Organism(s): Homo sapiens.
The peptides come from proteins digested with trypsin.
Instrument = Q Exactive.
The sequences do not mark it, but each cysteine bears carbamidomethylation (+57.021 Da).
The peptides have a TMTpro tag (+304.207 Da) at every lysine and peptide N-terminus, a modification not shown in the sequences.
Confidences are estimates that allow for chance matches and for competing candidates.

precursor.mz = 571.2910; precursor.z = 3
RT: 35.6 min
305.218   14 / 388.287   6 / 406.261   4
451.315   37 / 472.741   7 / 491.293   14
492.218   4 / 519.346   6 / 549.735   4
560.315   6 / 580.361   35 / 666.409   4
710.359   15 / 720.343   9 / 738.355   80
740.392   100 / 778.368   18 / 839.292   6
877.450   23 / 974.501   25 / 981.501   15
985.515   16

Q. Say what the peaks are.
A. y1 +K = 451.315, y2 +E = 580.361, y3 +C = 740.392, y4 +H = 877.450, y5 +P = 974.501, b1 +W = 491.293, b3 +SC = 738.355, b2-H2O = 560.315, b3-H2O = 720.343, a3 = 710.359

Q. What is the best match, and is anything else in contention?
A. WSCPHCEK (confidence 99%)